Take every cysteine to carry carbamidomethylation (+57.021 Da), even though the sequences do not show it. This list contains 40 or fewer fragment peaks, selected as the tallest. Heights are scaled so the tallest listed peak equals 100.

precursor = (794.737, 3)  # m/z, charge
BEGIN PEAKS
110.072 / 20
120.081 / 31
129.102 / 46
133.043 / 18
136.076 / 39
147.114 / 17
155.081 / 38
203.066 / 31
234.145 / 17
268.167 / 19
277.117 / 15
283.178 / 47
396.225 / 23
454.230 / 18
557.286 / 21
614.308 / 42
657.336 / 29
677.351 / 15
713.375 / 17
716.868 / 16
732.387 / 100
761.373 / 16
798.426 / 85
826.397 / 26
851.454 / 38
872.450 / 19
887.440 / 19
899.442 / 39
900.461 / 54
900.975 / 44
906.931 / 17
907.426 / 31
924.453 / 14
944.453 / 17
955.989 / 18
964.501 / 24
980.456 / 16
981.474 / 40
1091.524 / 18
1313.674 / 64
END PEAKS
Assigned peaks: 557.286 -> y5 | 614.308 -> y6 | 713.375 -> y7 | 899.442 -> y9 | 1313.674 -> y13 | 657.336 -> y13++ | 798.426 -> y16++ | 900.461 -> y18++ | 964.501 -> y19++ | 732.387 -> y22+++ | 454.230 -> b5 | 955.989 -> y19-NH3++ | 826.397 -> b17-NH3++ | 268.167 -> int. PGL | 283.178 -> int. PGK | 396.225 -> int. PGLQ | 120.081 -> immonium F
Proposed sequence: GEPGLQGFPGKPGFLGEVGPPGMR at M+1
Certainty: 65%
Not ruled out: GEPGLQ(+0.98)GFPGKPGFLGEVGPPGMR (confidence 20%)
Deamidation and a 13C precursor both add about 1 Da.
Organism: Mus musculus

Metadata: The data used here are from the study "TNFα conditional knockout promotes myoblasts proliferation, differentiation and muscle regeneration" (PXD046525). The sample is from Mus musculus. Experimental condition: material: primary myoblasts; genotype: floxed control (Tnf flox); time: 2 days differentiation; extract: cytoplasmic protein fraction. The peptides result from digestion with trypsin. MS/MS on Orbitrap Exploris 480, fragmentation by HCD.